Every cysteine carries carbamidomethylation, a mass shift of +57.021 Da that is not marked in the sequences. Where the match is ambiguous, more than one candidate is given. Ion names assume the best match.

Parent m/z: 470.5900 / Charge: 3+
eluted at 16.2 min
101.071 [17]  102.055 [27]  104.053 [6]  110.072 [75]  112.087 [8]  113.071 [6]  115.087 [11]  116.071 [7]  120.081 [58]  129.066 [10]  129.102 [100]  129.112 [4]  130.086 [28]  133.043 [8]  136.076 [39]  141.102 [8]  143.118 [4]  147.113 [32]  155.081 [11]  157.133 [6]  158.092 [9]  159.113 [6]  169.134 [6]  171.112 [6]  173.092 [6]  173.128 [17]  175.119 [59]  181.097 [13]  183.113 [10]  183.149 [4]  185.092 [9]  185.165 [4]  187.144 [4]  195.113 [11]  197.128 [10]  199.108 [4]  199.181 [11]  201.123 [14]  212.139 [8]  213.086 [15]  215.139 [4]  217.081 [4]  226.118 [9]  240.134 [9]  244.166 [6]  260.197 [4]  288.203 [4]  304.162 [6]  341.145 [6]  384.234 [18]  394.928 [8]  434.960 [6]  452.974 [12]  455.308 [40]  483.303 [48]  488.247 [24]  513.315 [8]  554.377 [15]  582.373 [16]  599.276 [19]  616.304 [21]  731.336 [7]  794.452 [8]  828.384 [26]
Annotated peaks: y1+ = 175.12; y2+ = 304.16; y4+ = 488.25; y5+ = 616.30; y6+ = 731.34; y7+ = 828.38; b3+ = 384.23; b4+ = 483.30; b5+ = 582.37; b7+ = 794.45; y1-NH3+ = 158.09; y5-NH3+ = 599.28; a1+ = 129.11; a4+ = 455.31; a5+ = 554.38; internal PDQ = 341.15; Imm-Q = 101.07; Imm-E = 102.06; Imm-R-NH3 = 112.09
Candidates:
  RINVVPDQPSER (very high)
Mods: none | Explained intensity: 37% | Cleavages seen: 8 of 11 | Protein match: UPF0415 protein C7orf25 (C7orf25, Q9BPX7) | Species: Homo sapiens

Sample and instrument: Sample source (organism): Homo sapiens. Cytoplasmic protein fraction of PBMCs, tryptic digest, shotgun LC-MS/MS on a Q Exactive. Conditions of this sample: material: peripheral blood mononuclear cells; treatment: inflammatory stimulation plus dexamethasone; extract: cytoplasmic proteins. Digestion of the proteins employed trypsin. The technique used to fragment the peptides was HCD.